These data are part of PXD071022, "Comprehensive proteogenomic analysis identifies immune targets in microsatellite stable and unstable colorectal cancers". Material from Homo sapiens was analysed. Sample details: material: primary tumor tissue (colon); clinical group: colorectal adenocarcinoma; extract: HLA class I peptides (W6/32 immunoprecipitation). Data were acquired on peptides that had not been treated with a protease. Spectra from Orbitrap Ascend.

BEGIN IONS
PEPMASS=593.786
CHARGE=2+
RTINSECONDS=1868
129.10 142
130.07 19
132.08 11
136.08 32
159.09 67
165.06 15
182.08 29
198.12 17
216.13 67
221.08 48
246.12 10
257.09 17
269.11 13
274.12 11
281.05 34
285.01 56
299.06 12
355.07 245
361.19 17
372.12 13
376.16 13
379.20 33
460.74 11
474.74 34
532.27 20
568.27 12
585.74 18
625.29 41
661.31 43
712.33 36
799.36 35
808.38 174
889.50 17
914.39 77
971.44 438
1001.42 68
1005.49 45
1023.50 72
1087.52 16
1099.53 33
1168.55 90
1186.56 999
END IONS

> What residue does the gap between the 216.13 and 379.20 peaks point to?
The residue mass of tyrosine (Y) is 163.06, which matches the gap of 163.07.

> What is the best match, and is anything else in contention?
SKYFERHGY [0.99]

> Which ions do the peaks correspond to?
ion	m/z
precursor	1186.56
y7	971.44
y6	808.38
b2	216.13
b8	1005.49
y5	661.31
b7^2+	474.74
b3	379.20
y8	1099.53
imm. Y	136.08
y1	182.08
y4	532.27
b3-H2O	361.19
b2-H2O	198.12
y3	376.16

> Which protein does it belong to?
Antiviral innate immune response receptor RIG-I (RIGI, O95786), residues 311 to 319.

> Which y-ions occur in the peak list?
y1, y3, y4, y5, y6, y7 and y8.